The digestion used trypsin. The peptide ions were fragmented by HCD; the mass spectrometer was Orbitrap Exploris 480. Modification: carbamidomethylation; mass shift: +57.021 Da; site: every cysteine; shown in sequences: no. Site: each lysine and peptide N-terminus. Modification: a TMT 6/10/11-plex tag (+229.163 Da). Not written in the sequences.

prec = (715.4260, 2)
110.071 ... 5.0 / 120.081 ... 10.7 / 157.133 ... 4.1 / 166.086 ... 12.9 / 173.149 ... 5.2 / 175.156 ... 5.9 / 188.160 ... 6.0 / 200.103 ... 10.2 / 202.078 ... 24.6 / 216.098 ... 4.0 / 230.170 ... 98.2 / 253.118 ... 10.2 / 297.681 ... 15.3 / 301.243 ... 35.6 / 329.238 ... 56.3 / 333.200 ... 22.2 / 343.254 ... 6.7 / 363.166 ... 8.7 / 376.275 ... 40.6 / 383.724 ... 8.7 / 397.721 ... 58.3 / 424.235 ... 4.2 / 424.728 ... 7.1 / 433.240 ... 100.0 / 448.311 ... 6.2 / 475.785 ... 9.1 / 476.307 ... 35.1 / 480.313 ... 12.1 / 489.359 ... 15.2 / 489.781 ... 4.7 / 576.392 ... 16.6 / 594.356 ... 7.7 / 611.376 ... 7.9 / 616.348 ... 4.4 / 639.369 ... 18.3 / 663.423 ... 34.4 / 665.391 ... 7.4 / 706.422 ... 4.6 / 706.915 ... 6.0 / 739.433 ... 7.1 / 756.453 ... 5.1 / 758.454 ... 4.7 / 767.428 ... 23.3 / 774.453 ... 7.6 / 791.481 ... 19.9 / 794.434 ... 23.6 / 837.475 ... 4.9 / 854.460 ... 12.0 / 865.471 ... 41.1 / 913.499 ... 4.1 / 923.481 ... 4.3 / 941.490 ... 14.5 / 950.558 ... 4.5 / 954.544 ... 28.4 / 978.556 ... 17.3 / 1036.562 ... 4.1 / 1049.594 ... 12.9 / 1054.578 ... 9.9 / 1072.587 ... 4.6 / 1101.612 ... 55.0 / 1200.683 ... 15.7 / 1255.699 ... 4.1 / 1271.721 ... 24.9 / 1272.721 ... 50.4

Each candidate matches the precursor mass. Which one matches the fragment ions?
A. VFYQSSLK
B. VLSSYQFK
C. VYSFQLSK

Select A (VFYQSSLK).

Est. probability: 0.99
Fragment matches: {"376.275": "y1 +K", "489.359": "y2 +L", "576.392": "y3 +S", "663.423": "y4 +S", "791.481": "y5 +Q", "954.544": "y6 +Y", "1101.612": "y7 +F", "329.238": "b1 +V", "476.307": "b2 +F", "639.369": "b3 +Y", "767.428": "b4 +Q", "854.460": "b5 +S", "941.490": "b6 +S", "1054.578": "b7 +L", "774.453": "y5-NH3", "923.481": "b6-H2O", "1036.562": "b7-H2O", "301.243": "a1", "448.311": "a2", "611.376": "a3", "739.433": "a4", "913.499": "a6", "706.422": "parent-H2O 2+", "706.915": "parent-NH3 2+", "216.098": "QS internal", "120.081": "imm. F", "230.170": "whole tag"}